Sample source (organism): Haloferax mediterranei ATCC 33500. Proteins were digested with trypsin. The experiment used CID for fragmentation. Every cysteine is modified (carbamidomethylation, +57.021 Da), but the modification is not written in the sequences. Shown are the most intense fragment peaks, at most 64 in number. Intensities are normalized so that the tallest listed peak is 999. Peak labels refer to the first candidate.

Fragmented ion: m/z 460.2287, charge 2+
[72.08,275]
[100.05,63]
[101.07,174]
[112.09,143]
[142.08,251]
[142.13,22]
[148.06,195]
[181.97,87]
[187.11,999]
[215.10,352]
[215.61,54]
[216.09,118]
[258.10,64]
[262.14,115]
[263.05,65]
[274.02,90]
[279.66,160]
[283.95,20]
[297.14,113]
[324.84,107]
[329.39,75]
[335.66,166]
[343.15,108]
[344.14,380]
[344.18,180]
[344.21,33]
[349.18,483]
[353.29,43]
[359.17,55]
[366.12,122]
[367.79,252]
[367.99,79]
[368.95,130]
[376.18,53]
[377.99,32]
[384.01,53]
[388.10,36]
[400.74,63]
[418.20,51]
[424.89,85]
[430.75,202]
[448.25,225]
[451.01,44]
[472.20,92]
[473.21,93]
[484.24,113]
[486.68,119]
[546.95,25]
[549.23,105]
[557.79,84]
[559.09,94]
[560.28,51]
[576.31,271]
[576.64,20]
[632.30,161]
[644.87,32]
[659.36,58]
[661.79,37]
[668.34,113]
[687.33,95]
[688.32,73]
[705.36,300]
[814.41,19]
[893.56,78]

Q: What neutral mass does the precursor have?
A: 918.443 Da. Working: subtract the proton mass 1.00728 from the m/z, then multiply by 2.

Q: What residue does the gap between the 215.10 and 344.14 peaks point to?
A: Spacing 129.04 -> glutamate (E), residue mass 129.04.

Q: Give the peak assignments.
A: 72.08: imm. V, 101.07: imm. Q, 112.09: imm. R-17, 187.11: a2, 215.10: b2, 279.66: y5-18(2+), 344.14: b3, 344.18: y6-18(2+), 349.18: y3, 448.25: y4, 472.20: b4, 576.31: y5, 688.32: y6-17, 705.36: y6

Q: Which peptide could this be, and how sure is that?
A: DVEQVSSR
How sure: 0.98

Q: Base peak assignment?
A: Assignment for m/z 187.11: a2, i.e. the first 2 residues (DV), charge 1+, minus CO.